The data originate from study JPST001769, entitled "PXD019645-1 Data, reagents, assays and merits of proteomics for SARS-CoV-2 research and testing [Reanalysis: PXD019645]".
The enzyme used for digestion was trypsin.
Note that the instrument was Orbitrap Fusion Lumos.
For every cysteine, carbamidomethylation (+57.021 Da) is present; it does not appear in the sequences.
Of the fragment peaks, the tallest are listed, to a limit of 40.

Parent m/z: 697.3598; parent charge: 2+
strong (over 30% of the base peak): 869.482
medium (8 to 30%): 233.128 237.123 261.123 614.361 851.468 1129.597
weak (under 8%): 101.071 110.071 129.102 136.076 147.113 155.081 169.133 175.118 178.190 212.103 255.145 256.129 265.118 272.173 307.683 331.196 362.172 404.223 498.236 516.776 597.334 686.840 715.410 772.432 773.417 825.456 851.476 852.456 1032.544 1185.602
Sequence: TYPYPGTPITQR
Match probability: 99%
Not ruled out: -
Calculated monoisotopic mass: 1392.7038 Da; Matched intensity: 88%; Bonds covered: 8 of 11; Neutral mass: 1392.705 Da; Residues whose order the peaks leave open: T1-Y2, P8-I9, T10-Q11
Fragment ions:
101.071	immonium Q
136.076	immonium Y
155.081	int(PG)
175.118	y1
233.128	int(YP-CO)
237.123	a2
256.129	int(PGT)
261.123	int(YP)
265.118	b2
362.172	b3
404.223	y3
516.776	y9 2+
597.334	y5-NH3
614.361	y5
715.410	y6
772.432	y7
851.476	y8-H2O
852.456	y8-NH3
869.482	y8
1032.544	y9
1129.597	y10